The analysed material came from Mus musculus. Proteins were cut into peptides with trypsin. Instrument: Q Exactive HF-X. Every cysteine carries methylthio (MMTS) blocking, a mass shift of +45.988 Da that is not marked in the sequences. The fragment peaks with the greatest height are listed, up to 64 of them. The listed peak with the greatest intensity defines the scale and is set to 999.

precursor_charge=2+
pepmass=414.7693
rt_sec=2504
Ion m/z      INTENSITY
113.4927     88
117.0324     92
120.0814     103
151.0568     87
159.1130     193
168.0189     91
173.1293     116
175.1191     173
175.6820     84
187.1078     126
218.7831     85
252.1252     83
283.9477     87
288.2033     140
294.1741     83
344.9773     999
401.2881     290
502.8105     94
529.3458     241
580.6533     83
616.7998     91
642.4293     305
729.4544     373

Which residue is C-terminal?
Arginine (R).

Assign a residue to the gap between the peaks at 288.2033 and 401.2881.
Peak-to-peak difference 113.0848; matches leucine or isoleucine (L/I), residue mass 113.0841.

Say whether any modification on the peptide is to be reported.
No, none to report.

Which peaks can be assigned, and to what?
[(175.12, "y_1+ +R"), (288.20, "y_2+ +L"), (401.29, "y_3+ +L"), (642.43, "y_5+ +QL"), (187.11, "b_2+ +VS"), (159.11, "a_2+")]

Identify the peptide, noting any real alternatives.
VSQLLLR (0.95)

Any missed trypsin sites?
None present.

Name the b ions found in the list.
b2.